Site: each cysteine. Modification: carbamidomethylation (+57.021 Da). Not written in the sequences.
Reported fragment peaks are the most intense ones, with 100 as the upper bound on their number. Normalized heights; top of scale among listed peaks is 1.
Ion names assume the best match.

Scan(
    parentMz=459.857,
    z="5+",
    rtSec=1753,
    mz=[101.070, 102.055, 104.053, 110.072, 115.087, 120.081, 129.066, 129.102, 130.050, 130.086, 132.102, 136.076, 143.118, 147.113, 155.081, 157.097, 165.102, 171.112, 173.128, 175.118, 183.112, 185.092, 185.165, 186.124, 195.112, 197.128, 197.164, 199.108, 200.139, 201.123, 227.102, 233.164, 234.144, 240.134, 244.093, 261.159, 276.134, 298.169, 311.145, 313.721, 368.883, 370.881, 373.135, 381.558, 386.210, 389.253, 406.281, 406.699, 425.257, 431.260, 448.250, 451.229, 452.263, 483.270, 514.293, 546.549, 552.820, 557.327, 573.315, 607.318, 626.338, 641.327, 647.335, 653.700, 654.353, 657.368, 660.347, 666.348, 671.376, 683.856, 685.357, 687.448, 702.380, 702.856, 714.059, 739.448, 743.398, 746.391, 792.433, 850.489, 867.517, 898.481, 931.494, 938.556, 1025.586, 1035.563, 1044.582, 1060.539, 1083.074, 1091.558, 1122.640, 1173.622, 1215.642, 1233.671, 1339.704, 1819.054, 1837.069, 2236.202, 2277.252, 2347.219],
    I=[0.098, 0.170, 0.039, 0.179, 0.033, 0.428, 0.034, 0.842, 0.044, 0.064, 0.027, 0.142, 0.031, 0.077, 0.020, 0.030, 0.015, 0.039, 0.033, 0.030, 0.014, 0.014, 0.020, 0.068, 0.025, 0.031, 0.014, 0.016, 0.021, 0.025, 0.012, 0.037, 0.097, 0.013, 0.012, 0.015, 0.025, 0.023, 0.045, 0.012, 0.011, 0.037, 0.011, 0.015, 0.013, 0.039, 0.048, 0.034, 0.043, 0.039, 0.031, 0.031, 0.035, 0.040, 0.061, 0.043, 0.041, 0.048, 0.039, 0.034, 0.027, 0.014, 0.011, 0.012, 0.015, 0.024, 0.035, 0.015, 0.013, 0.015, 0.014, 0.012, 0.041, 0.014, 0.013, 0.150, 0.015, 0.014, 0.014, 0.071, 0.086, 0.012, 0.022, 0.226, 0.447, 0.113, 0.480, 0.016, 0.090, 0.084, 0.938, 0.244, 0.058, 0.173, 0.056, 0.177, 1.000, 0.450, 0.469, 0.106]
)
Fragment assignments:
imm. Q: 101.070
imm. E: 102.055
imm. H: 110.072
imm. F: 120.081
y_1-H2O: 129.102
y_1-NH3: 130.086
a_2: 143.118
y_1: 147.113
int PS-CO: 157.097
b_2: 171.112
int PS: 185.092
int GK: 186.124
int EP-CO: 199.108
int EP: 227.102
int LF-CO: 233.164
y_2: 234.144
int QD: 244.093
int LF: 261.159
int FQ: 276.134
int QDE: 373.135
int KLF: 389.253
y_7-H2O++: 425.257
y_10-H2O++: 552.820
y_11++: 626.338
y_17+++: 666.348
y_12++: 683.856
y_6: 739.448
y_7-NH3: 850.489
y_7: 867.517
y_8: 938.556
y_9: 1025.586
b_9: 1044.582
y_19-NH3++: 1083.074
y_10: 1122.640
b_10: 1173.622
y_11-H2O: 1233.671
b_12-H2O: 1339.704
Putative IDs: {"LGKNKLFQDEPSAQHRLVSK": "99%"}
Formula: C101H167N31O30; Monoisotopic mass: 2294.2495 Da; Protein's organism: Mus musculus; Order taken from the database: L1-G2, N4-Q8, H15-V18

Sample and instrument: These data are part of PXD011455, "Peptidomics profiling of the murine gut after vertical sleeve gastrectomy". Sample source (organism): Mus musculus. Sample conditions: extract: 80% acetonitrile supernatant, HLB solid phase extraction, reduced and alkylated peptides. The peptides were measured without protease digestion. MS/MS acquired on Q Exactive.